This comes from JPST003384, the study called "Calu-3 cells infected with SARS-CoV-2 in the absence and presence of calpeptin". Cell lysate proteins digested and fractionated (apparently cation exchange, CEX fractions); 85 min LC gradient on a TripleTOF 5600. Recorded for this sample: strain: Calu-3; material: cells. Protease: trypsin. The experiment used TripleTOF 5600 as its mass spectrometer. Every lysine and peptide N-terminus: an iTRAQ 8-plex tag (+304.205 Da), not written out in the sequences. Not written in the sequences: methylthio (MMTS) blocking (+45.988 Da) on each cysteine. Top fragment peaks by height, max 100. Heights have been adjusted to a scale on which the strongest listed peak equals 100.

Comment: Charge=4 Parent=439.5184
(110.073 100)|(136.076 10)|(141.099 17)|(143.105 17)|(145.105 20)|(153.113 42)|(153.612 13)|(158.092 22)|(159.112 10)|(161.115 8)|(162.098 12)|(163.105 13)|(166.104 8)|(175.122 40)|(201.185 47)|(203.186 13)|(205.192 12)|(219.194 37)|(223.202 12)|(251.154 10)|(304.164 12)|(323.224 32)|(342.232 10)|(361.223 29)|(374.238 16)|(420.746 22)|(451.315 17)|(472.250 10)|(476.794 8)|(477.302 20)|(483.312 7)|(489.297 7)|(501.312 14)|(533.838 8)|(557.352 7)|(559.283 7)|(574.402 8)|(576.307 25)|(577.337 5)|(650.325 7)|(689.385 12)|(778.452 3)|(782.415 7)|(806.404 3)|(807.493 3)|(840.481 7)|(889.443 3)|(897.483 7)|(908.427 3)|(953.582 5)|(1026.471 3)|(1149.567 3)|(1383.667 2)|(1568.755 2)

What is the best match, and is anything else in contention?
LRHEILLSQSVR
Match confidence: very strong, 99%

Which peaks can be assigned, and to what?
110.073: immonium H | 158.092: y1-NH3 | 175.122: y1 | 361.223: y3 | 420.746: b4(2+) | 472.250: y4-NH3 | 477.302: b5(2+) | 533.838: b6(2+) | 559.283: y5-NH3 | 574.402: b2 | 576.307: y5 | 689.385: y6 | 953.582: b5